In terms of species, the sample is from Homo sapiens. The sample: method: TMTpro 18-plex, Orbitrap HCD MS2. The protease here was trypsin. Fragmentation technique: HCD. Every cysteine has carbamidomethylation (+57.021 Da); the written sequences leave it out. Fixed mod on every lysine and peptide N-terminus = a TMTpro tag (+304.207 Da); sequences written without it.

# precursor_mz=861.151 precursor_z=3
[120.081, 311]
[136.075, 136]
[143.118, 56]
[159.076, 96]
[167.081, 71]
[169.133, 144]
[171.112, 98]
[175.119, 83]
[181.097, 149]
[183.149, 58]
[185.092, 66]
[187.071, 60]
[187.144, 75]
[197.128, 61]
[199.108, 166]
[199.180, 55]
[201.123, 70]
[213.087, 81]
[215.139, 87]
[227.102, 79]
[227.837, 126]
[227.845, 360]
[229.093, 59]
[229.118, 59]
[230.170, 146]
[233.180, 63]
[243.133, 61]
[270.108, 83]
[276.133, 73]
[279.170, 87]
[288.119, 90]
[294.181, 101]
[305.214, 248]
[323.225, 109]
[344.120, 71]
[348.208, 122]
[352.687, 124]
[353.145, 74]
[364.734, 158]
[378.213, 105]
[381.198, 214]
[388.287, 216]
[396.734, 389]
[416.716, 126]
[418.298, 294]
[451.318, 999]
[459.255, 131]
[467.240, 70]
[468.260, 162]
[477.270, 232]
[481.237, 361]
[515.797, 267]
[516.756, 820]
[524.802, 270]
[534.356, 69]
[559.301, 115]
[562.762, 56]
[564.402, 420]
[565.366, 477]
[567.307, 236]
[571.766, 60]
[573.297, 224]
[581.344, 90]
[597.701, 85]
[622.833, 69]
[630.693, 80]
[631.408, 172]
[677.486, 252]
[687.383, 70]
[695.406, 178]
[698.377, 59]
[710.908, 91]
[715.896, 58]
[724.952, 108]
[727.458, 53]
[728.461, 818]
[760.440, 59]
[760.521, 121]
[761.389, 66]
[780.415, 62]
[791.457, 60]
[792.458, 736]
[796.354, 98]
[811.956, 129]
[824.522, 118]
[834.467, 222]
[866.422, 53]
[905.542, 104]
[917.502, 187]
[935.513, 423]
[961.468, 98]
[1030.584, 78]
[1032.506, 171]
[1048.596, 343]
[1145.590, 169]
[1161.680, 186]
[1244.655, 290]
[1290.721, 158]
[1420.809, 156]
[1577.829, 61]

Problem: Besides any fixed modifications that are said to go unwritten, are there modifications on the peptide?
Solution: Yes, oxidation on M17.

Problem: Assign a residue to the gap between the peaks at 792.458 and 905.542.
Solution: gap=113.084; residue=leucine or isoleucine (L/I); residue mass=113.084

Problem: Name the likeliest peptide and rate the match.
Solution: IFPGDTILETGEVIPPM(ox)K, almost certain

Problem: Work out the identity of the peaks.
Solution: y1 = 451.318, y3 = 695.406, y3++ = 348.208, y4 = 792.458, y4++ = 396.734, y5 = 905.542, b1 = 418.298, b2 = 565.366, b5 = 834.467, b6 = 935.513, b7 = 1048.596, b8 = 1161.680, b9 = 1290.721, b12 = 1577.829, y2-CH4SO = 534.356, y3-CH4SO = 631.408, y4-CH4SO = 728.461, y4-CH4SO++ = 364.734, b6-H2O = 917.502, b7-H2O = 1030.584, internal-PGD = 270.108, internal-ETG = 288.119, F immonium = 120.081, cleaved tag = 305.214

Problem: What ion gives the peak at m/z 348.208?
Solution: At m/z 348.208 the ion is y3++, which denotes the last 3 residues (PMK), charge 2+.

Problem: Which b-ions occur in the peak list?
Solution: b1, b2, b5, b6, b7, b8, b9 and b12.